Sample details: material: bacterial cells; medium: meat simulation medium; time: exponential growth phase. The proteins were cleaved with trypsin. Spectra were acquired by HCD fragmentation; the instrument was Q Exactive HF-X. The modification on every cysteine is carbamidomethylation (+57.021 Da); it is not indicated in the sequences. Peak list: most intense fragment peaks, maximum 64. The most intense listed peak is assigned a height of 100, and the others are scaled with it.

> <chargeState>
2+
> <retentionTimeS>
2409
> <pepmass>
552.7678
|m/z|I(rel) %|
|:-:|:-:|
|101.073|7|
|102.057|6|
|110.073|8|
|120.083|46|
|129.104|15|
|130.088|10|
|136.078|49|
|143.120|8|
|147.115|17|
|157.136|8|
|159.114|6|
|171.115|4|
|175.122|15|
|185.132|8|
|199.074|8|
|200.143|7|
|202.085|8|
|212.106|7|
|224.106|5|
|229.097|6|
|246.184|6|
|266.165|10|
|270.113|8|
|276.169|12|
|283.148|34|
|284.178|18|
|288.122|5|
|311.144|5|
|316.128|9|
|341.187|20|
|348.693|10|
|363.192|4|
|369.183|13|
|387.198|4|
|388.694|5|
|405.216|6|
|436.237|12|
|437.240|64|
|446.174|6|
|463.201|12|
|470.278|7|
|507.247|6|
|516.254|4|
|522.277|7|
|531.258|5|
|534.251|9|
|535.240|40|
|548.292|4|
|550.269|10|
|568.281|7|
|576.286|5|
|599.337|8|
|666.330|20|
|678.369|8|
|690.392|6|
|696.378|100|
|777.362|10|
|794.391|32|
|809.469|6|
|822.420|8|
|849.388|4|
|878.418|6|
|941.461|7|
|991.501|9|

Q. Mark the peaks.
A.
* 175.122 = y1 +R
* 276.169 = y2 +T
* 405.216 = y3 +E
* 666.330 = y5 +NF
* 794.391 = y6 +Q
* 941.461 = y7 +F
* 311.144 = b2 +YF
* 777.362 = y6-NH3
* 388.694 = y6-H2O++
* 535.240 = b4-H2O
* 283.148 = a2
* 101.073 = Q immonium
* 102.057 = E immonium
* 120.083 = F immonium
* 136.078 = Y immonium

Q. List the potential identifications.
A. YFQNFETR (confidence 0.99)
Probably mixed in: ESAVFSNNIPESVHK (3+), giving y1 147.115, y2 284.178, b3 288.122, y4 470.278, y6 696.378, y7 809.469, b8 849.388